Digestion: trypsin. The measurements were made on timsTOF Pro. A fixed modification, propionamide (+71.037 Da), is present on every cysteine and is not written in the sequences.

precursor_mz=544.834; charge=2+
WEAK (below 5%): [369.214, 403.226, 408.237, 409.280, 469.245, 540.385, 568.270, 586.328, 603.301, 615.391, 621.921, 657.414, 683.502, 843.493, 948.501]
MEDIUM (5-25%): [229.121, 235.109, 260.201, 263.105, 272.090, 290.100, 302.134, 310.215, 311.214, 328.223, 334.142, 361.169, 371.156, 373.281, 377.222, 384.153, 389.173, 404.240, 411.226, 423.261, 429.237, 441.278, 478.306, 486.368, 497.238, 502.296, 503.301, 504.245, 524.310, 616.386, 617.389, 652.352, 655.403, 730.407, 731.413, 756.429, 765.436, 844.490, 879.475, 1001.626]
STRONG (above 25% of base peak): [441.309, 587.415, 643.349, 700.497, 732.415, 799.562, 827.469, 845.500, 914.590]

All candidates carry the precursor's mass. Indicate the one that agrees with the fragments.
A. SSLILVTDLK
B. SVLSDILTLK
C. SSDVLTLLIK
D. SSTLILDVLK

SSDVLTLLIK, candidate C. Matched b and y ions: 3 for A, 3 for B, 11 for C and 5 for D.

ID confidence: confident, 99%
Fragment ions: y2 260.201 | b3-H2O 272.090 | b3 290.100 | SDV internal 302.134 | LTL-H2O internal 310.215 | LTL internal 328.223 | b4-H2O 371.156 | y3 373.281 | b4 389.173 | DVLT internal 429.237 | LTLL internal 441.309 | y4 486.368 | y5 587.415 | b6 603.301 | y6 700.497 | y7 799.562 | y8 914.590 | y9 1001.626